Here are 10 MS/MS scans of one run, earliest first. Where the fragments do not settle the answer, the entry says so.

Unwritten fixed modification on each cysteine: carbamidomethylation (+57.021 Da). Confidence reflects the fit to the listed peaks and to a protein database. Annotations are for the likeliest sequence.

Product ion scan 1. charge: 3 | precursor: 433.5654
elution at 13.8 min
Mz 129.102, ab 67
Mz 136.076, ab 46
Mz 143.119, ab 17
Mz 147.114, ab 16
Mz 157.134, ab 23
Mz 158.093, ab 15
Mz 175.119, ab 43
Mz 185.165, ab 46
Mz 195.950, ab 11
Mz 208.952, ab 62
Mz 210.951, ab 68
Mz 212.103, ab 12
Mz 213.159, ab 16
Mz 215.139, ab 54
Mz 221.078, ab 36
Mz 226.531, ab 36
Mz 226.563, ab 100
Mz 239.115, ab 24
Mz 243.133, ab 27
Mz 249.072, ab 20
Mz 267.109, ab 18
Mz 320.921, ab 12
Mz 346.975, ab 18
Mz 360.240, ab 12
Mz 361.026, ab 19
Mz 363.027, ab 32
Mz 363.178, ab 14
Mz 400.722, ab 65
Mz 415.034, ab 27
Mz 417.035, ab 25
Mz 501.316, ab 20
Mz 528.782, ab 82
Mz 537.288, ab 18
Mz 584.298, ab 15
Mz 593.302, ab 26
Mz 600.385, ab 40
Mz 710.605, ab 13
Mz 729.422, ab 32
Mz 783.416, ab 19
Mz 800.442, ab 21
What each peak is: 175.119 y1, 800.442 y7, 400.722 y7^2, 528.782 y10^2, 593.302 y11^2, 243.133 b2, 158.093 y1-NH3, 783.416 y7-NH3, 584.298 y11-H2O^2, 215.139 a2
Possible identities:
  LEAGQPGSEVRR - 0.85
Chemical formula: C53H91N19O19

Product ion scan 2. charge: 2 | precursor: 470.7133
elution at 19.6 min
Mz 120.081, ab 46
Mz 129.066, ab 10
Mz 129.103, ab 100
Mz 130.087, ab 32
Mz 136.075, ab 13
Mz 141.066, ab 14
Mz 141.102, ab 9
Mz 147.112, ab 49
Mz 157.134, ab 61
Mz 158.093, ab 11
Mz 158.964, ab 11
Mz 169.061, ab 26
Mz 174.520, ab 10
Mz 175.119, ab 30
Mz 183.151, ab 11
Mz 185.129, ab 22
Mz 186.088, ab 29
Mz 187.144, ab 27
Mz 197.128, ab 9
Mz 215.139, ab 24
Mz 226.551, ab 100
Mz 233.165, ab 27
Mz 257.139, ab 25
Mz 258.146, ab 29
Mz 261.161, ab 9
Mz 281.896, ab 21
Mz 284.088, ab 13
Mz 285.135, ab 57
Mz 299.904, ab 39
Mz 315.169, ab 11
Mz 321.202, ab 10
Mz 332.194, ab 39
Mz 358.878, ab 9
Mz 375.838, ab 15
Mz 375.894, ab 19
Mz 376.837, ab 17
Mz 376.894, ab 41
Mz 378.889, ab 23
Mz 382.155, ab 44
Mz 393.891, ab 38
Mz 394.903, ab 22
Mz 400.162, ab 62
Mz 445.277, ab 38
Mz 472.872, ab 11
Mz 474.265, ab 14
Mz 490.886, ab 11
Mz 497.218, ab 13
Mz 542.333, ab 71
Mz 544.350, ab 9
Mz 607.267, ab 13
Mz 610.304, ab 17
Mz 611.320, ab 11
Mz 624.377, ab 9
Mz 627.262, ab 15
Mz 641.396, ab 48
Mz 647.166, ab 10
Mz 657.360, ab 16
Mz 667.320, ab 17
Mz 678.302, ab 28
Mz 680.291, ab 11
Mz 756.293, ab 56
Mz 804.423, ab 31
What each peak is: nothing assigned
Possible identities: no reliable match
Several fragments fit a peptide of similar m/z: HFDPIGQK/2 at m/z 471.25, with 147.112 y1, 285.135 b2, 332.194 y3, 400.162 b3, 445.277 y4, 542.333 y5, 657.360 y6, 667.320 b6, 804.423 y7

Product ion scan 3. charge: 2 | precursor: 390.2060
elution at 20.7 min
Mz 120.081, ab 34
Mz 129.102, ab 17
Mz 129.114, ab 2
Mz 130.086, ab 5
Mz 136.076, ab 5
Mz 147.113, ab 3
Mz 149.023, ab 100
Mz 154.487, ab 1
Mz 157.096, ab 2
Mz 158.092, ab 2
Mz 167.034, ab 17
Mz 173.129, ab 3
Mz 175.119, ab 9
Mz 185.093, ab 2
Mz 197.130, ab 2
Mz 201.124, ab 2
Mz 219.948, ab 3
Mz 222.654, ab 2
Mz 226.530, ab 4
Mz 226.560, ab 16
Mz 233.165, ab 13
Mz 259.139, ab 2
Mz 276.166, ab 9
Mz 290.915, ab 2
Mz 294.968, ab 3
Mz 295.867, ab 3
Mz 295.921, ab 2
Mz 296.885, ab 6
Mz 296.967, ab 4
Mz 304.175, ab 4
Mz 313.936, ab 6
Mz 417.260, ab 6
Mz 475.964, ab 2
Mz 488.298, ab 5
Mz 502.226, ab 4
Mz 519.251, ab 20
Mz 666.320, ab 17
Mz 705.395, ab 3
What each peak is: 147.113 y1, 666.320 y6, 519.251 b5, 129.102 y1-H2O, 130.086 y1-NH3, 502.226 b5-NH3, 233.165 a2, 120.081 F immonium
Possible identities:
  LFSNGNK - 0.50

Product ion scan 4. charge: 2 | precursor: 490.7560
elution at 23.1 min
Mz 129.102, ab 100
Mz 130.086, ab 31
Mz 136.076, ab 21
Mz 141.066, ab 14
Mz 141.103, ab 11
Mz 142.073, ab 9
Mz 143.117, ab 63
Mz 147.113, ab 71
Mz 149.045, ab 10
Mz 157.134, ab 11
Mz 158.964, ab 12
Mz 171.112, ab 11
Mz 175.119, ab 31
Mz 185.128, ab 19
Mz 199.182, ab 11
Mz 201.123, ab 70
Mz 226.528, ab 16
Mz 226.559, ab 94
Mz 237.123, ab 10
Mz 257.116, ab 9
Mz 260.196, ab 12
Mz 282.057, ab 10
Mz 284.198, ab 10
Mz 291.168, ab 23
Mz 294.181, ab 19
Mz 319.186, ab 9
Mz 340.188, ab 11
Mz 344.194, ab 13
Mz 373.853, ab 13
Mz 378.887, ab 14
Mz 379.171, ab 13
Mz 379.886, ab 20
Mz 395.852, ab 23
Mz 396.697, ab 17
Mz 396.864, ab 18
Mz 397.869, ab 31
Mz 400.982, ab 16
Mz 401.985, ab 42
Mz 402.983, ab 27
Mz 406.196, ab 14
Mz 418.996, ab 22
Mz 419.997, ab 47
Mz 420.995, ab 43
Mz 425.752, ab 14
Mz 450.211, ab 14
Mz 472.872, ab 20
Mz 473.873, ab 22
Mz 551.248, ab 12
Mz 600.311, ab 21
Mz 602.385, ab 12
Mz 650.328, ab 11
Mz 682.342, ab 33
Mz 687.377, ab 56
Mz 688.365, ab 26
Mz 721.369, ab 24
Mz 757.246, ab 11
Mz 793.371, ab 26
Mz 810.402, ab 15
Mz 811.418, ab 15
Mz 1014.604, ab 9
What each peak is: 147.113 y1, 291.168 y3, 406.196 y4, 682.342 y6, 810.402 y7, 171.112 b2, 129.102 y1-H2O, 130.086 y1-NH3, 793.371 y7-NH3, 396.697 y7-H2O^2, 143.117 a2, 136.076 Y immonium
Possible identities:
  AVQYLDSGK - 0.80

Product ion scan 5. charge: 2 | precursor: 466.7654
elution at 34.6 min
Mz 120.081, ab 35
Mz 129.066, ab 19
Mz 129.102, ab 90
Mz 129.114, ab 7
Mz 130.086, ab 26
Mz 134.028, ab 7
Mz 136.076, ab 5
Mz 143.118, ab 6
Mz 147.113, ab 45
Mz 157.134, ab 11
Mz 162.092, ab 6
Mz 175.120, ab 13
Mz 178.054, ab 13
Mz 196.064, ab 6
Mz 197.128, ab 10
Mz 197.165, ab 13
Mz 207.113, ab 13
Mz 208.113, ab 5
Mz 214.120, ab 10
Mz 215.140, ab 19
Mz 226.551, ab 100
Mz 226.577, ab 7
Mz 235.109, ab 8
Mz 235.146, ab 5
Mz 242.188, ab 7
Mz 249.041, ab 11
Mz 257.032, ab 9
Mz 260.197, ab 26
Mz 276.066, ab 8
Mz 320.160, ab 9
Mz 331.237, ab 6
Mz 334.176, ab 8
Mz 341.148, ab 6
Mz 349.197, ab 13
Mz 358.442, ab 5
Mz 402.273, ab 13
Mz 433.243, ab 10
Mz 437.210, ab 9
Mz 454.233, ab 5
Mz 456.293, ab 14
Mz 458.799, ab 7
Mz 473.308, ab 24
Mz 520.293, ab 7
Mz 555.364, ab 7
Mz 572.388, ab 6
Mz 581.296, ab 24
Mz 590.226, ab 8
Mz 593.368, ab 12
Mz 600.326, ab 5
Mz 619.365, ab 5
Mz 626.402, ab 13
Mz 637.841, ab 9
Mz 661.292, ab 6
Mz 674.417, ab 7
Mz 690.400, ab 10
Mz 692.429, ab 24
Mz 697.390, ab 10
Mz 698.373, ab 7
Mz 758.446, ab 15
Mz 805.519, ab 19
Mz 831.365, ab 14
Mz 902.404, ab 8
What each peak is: nothing assigned
Possible identities: unassigned

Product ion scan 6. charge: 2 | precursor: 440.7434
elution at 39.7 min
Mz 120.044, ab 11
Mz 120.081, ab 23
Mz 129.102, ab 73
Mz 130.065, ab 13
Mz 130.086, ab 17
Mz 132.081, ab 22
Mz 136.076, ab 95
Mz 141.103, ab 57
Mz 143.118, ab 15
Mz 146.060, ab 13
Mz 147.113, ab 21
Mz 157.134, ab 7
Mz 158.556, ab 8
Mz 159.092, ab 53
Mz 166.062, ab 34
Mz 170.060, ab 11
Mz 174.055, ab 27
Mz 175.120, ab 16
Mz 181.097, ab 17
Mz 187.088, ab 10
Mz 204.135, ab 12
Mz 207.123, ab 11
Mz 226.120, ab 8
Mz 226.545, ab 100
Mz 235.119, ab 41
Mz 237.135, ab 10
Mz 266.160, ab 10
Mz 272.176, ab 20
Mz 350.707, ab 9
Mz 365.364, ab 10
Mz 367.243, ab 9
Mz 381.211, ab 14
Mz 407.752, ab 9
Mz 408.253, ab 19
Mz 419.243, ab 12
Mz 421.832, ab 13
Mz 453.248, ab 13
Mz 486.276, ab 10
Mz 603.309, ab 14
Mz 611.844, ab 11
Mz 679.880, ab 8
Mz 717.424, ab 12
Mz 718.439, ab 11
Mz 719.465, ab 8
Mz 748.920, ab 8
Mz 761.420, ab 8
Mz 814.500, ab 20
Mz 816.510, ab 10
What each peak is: nothing assigned
Possible identities: none found

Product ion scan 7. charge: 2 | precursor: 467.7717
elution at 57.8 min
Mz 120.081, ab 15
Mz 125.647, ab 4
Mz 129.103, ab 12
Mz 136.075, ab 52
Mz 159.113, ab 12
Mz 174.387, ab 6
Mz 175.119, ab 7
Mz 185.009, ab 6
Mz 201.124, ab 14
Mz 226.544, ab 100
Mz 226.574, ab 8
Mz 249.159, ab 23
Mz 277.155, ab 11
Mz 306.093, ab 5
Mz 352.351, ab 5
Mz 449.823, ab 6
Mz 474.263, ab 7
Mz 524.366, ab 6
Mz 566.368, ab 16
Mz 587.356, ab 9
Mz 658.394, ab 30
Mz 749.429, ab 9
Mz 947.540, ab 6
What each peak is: 175.119 y1, 474.263 y4, 587.356 y5, 658.394 y6, 277.155 b2, 249.159 a2, 136.075 Y immonium
Possible identities:
  YLALELGR - 0.85
Chemical formula: C43H71N11O12
From protein: ADF-H domain-containing protein (FOMPIDRAFT_1039320, S8FY92)
Residues: 314-321

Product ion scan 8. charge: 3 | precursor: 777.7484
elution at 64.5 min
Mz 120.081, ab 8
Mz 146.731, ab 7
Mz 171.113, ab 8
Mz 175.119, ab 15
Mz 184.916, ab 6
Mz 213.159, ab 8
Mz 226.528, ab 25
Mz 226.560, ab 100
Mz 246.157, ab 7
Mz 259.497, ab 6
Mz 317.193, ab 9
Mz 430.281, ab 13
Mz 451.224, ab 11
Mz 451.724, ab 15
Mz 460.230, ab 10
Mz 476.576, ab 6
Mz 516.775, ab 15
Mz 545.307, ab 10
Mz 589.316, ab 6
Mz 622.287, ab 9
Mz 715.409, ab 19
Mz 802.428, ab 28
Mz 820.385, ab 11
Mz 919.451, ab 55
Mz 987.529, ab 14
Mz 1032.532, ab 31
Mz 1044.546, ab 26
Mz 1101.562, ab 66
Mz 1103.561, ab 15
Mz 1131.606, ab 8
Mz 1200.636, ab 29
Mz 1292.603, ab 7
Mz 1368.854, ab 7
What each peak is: 175.119 y1, 246.157 y2, 317.193 y3, 430.281 y4, 545.307 y5, 715.409 y7, 802.428 y8, 987.529 y10, 1044.546 y11, 1101.562 y12, 1200.636 y13, 622.287 b6, 820.385 b8, 919.451 b9, 460.230 b9^2, 1032.532 b10, 516.775 b10^2, 1131.606 b11, 451.224 b9-H2O^2, 451.724 b9-NH3^2, 171.113 GL internal, 213.159 VI internal, 120.081 F immonium
Possible identities:
  SFSKGDPTVIVVGGGQSGLDIAAR - 0.95
Chemical formula: C101H167N29O34
From protein: FAD/NAD-binding domain-containing protein (FOMPIDRAFT_161661, S8FBB3)
Residues: 204-227

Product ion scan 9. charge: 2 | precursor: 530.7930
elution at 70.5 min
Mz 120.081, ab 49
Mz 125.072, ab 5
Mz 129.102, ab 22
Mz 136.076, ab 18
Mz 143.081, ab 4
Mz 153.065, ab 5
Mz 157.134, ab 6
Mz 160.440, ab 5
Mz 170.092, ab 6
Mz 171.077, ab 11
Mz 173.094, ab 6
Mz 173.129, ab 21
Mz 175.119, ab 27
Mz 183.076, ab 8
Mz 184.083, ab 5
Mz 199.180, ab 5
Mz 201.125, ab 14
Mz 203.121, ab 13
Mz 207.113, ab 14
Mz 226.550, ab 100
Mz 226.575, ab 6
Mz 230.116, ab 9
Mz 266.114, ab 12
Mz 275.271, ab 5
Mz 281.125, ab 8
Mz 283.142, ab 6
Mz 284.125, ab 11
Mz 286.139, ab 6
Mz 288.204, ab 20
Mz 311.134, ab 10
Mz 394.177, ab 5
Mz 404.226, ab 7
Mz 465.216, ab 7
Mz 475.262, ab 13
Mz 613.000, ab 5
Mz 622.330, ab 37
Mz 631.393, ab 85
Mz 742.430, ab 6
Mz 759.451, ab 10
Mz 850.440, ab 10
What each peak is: nothing assigned
Possible identities: no peptide assigned

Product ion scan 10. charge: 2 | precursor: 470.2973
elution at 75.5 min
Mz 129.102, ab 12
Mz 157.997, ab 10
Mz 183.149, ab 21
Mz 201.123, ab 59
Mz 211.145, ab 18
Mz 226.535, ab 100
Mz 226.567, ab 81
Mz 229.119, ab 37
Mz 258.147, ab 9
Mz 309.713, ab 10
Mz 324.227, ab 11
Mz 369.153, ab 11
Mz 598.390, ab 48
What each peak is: 598.390 y5, 229.119 b2, 129.102 y1-H2O, 258.147 y2-NH3, 201.123 a2, 324.227 LIP internal
Possible identities:
  DLIPLLQK - 0.75

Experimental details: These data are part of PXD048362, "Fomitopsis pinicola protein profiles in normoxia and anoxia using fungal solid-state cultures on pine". Sample from Fomitopsis pinicola. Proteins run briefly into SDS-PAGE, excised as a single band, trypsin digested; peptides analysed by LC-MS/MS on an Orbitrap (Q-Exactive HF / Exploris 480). Digestion enzyme: trypsin. The experiment used Orbitrap Exploris 480 as its mass spectrometer.